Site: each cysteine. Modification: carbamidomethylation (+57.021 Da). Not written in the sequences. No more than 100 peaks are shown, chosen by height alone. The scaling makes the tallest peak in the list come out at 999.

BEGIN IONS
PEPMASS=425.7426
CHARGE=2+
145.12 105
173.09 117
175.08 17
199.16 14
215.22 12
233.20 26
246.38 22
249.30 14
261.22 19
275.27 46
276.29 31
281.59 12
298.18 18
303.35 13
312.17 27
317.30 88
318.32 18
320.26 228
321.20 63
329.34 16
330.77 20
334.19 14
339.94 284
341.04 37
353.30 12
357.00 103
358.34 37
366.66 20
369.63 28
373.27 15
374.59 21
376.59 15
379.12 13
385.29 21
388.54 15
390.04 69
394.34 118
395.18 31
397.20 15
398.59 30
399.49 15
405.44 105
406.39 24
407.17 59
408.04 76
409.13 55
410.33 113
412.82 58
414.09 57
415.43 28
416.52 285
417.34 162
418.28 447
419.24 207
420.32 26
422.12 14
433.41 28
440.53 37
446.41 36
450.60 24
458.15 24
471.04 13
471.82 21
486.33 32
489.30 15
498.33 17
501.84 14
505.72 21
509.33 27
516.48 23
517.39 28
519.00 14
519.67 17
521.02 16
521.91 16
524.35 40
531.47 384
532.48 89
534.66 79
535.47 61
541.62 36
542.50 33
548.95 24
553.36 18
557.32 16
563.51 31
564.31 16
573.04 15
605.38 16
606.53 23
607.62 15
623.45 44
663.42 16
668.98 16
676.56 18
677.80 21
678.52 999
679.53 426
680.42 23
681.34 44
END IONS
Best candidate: TAFITAAR
Estimated confidence: 99%
Theoretical neutral mass: 849.4709 Da
Share of listed intensity explained: 50%
Cleavages seen: 5 of 7
Observed mass: 849.471 Da
Peptide ends: one end was not made by the enzyme
Peak identities: y2 +AR = 246.38 | y3 +A = 317.30 | y4 +T = 418.28 | y5 +I = 531.47 | y6 +F = 678.52 | y6++ = 339.94 | b2 +TA = 173.09 | b3 +F = 320.26 | b4 +I = 433.41 | a2 = 145.12 | y5 isotope = 532.48 | y6 isotope = 679.53

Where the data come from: Taxon: Selaginella moellendorffii. The sample: run type: fraction series; material: green tissue; extract: native protein extract, size exclusion chromatography; fraction: SEC fraction 33. Proteolysis was carried out with trypsin. Spectra from Orbitrap Fusion Lumos. MS2 resolution: low (0.5 m/z tolerance).